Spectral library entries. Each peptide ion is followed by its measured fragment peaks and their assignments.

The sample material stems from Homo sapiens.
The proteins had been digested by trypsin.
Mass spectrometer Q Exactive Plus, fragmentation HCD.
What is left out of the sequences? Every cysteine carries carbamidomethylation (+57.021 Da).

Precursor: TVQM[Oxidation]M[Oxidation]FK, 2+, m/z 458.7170
<pre>
#1 m/z: 70.066 | rel_int: 43
#2 m/z: 72.081 | rel_int: 58 | ion: immonium V
#3 m/z: 74.061 | rel_int: 17 | ion: a1
#4 m/z: 84.045 | rel_int: 16 | ion: immonium Q-NH3
#5 m/z: 84.081 | rel_int: 46 | ion: immonium K-NH3
#6 m/z: 86.097 | rel_int: 68
#7 m/z: 97.675 | rel_int: 11
#8 m/z: 101.071 | rel_int: 24 | ion: immonium Q
#9 m/z: 102.055 | rel_int: 7
#10 m/z: 110.071 | rel_int: 9
#11 m/z: 112.087 | rel_int: 7
#12 m/z: 115.087 | rel_int: 10
#13 m/z: 120.081 | rel_int: 9 | ion: immonium F
#14 m/z: 127.086 | rel_int: 14
#15 m/z: 129.066 | rel_int: 5
#16 m/z: 129.102 | rel_int: 83 | ion: y1-H2O
#17 m/z: 130.086 | rel_int: 19 | ion: y1-NH3
#18 m/z: 136.075 | rel_int: 19
#19 m/z: 141.101 | rel_int: 8
#20 m/z: 143.081 | rel_int: 7
#21 m/z: 143.117 | rel_int: 9
#22 m/z: 145.096 | rel_int: 10
#23 m/z: 147.112 | rel_int: 36 | ion: y1
#24 m/z: 155.081 | rel_int: 11
#25 m/z: 155.117 | rel_int: 6
#26 m/z: 157.134 | rel_int: 8
#27 m/z: 158.092 | rel_int: 5
#28 m/z: 169.097 | rel_int: 6
#29 m/z: 171.113 | rel_int: 8
#30 m/z: 173.092 | rel_int: 11
#31 m/z: 173.128 | rel_int: 100 | ion: a2
#32 m/z: 175.118 | rel_int: 29
#33 m/z: 183.112 | rel_int: 7 | ion: b2-H2O
#34 m/z: 183.148 | rel_int: 12
#35 m/z: 185.164 | rel_int: 6
#36 m/z: 187.107 | rel_int: 21
#37 m/z: 187.144 | rel_int: 8
#38 m/z: 199.107 | rel_int: 5
#39 m/z: 201.123 | rel_int: 24 | ion: b2
#40 m/z: 203.102 | rel_int: 7
#41 m/z: 211.143 | rel_int: 7
#42 m/z: 215.138 | rel_int: 11
#43 m/z: 217.118 | rel_int: 20
#44 m/z: 226.118 | rel_int: 6
#45 m/z: 228.133 | rel_int: 9
#46 m/z: 229.154 | rel_int: 51
#47 m/z: 231.097 | rel_int: 6
#48 m/z: 244.165 | rel_int: 21
#49 m/z: 246.180 | rel_int: 14
#50 m/z: 256.128 | rel_int: 5
#51 m/z: 260.196 | rel_int: 6
#52 m/z: 268.164 | rel_int: 6
#53 m/z: 283.141 | rel_int: 5
#54 m/z: 294.181 | rel_int: 6 | ion: y2
#55 m/z: 318.148 | rel_int: 6
#56 m/z: 440.253 | rel_int: 6
#57 m/z: 571.287 | rel_int: 6
#58 m/z: 634.299 | rel_int: 8
#59 m/z: 635.283 | rel_int: 12
#60 m/z: 652.311 | rel_int: 11 | ion: y5-CH4SO
#61 m/z: 660.379 | rel_int: 5
#62 m/z: 699.283 | rel_int: 7 | ion: y5-NH3
#63 m/z: 716.303 | rel_int: 10 | ion: y5
#64 m/z: 744.426 | rel_int: 6
</pre>
Confidence: good, 95%